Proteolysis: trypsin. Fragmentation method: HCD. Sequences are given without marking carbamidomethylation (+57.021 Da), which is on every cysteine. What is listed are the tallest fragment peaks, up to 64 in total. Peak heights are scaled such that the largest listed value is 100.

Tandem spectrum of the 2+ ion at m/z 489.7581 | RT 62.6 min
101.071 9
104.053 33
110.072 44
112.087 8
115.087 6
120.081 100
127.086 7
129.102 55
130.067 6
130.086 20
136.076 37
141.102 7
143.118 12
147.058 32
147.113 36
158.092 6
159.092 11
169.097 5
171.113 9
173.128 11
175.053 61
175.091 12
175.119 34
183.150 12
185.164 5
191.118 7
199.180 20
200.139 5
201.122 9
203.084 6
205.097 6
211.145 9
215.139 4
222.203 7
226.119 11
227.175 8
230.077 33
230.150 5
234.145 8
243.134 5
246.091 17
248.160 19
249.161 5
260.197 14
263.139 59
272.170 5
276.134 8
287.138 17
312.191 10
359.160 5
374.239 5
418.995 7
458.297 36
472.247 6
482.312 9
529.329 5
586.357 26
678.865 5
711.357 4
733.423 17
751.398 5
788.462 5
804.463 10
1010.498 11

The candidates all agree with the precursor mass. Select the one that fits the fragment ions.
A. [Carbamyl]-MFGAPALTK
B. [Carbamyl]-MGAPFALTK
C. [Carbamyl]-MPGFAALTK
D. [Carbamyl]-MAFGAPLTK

Answer: D

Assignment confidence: 0.99
Identified fragments: Imm-M 104.05, Imm-F 120.08, y1-H2O 129.10, y1-NH3 130.09, AP-CO internal 141.10, a1 147.06, y1 147.11, AP internal 169.10, b1 175.05, PL-CO internal 183.15, FG internal 205.10, PL internal 211.15, LT internal 215.14, GAP internal 226.12, y2-H2O 230.15, b2 246.09, y2 248.16, AFG internal 276.13, PLT internal 312.19, y4 458.30, y5 529.33, y6 586.36, y7 733.42, y8 804.46